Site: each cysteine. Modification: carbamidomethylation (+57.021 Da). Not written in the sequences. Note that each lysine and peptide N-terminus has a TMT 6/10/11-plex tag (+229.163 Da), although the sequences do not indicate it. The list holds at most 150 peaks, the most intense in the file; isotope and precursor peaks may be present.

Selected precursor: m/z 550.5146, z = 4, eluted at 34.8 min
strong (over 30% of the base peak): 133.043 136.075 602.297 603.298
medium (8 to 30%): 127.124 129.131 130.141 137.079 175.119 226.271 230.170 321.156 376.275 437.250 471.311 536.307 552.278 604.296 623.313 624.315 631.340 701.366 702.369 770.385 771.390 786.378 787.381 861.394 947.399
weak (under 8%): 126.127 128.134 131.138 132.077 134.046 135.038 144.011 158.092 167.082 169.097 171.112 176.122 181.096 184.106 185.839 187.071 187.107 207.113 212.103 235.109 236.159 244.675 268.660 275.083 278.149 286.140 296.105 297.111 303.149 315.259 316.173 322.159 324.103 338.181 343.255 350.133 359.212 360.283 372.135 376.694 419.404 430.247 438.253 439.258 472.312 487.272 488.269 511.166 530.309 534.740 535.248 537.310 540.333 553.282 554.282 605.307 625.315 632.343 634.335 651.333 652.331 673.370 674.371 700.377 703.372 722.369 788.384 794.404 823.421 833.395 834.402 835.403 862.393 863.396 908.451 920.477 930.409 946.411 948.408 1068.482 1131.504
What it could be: {"LQCYNCPNPTADCK": "very high"}
PTMs: only the fixed ones; Calculated mass: 2198.0324 Da; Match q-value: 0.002; Protein match: CD59 glycoprotein (CD59, P13987); Position in protein: 26-39; Species: Homo sapiens; Termini: one end was not made by the enzyme
Peak identities:
126.127	reporter
127.124	reporter
128.134	reporter
129.131	reporter
130.141	reporter
131.138	reporter
133.043	Imm-C(cam)
134.046	Imm-C(cam) 13C
136.075	Imm-Y
137.079	Imm-Y 13C
230.170	tag ion
268.660	y2 2+
315.259	a1
343.255	b1
372.135	int(NCP)
376.275	y1
471.311	b2
472.312	b2 13C
536.307	y2
537.310	y2 13C
631.340	b3
632.343	b3 13C
651.333	y3
652.331	y3 13C
722.369	y4
794.404	b4
823.421	y5
908.451	b5
920.477	y6
1068.482	b6

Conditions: Sample organism: Homo sapiens. Conditions of this sample: strain: SaOS-2; material: osteosarcoma cells; tmt mix: MST4 overexpression and empty vector control, three replicates each. Proteolysis: trypsin. Instrument: Orbitrap Fusion (fragmentation by HCD).